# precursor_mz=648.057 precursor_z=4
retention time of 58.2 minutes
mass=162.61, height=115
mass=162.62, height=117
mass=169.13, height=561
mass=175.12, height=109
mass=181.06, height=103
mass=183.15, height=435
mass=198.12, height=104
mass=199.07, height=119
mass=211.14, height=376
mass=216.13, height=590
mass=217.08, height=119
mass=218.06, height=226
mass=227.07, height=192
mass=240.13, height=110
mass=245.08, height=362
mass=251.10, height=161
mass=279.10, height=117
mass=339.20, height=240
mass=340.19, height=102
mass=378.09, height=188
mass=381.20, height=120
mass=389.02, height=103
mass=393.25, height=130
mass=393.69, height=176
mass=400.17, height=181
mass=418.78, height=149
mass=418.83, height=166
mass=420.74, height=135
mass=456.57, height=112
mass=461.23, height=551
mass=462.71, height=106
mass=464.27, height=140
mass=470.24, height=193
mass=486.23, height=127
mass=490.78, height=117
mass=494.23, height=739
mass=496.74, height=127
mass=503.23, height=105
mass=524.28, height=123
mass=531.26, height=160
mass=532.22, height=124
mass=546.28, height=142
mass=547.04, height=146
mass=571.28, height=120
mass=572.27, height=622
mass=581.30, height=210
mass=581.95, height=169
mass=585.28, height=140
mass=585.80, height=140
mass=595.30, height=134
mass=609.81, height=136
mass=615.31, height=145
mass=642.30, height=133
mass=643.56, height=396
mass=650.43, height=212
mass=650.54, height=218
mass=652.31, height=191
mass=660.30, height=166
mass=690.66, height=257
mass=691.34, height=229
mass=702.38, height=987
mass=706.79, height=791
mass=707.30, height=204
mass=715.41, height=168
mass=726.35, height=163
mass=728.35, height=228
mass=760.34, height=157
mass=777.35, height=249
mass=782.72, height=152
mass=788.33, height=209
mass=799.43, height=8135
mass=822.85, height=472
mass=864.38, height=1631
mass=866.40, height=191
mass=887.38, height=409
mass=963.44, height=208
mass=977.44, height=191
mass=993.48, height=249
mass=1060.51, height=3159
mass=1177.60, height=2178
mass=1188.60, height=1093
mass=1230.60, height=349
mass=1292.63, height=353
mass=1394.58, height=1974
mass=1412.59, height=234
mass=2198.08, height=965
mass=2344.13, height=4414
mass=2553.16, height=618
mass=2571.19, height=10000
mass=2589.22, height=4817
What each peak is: 461.23 = y4, 702.38 = y6 +LQ, 799.43 = y7 +P, 464.27 = y8++ +K, 1177.60 = y10 +YS, 1292.63 = y11 +D, 728.35 = y12++ +Y, 652.31 = y16+++, 690.66 = y17+++ +D, 2198.08 = y18 +K, 1230.60 = y20++ +DF, 245.08 = b2 +ED, 503.23 = b8++, 1412.59 = b11 +EYD, 706.79 = b11++, 788.33 = b12++ +Y, 571.28 = y5-H2O, 572.27 = y5-NH3, 227.07 = b2-H2O, 494.23 = b8-H2O++, 1394.58 = b11-H2O, 822.85 = b13-H2O++, 887.38 = b14-NH3++, 217.08 = a2, 643.56 = precursor-H2O++++, 339.20 = int(PLQ), 486.23 = int(DRVD), 524.28 = int(PLQGQ)
Rank 1: EDFKDRVDEYDYSKPLQGQEK, probability 99%
Modifications: none; Chemical formula: C113H169N29O41; Calculated monoisotopic mass: 2588.2031 Da; Matched intensity: 38%; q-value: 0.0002; Protein: Succinate dehydrogenase [ubiquinone] flavoprotein subunit, mitochondrial (LOC113119908, A0A6P6RI64); Observed mass: 2588.199 Da; Order not shown by the fragments: R6-D8, L16-Q17, G18-K21

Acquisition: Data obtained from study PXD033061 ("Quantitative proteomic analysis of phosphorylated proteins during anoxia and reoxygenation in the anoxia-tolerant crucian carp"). Organism of origin: Carassius carassius. Conditions of this sample: material: brain; extract: phosphopeptides (TiO2 enrichment). The proteins were cleaved with trypsin. Measured on Q Exactive.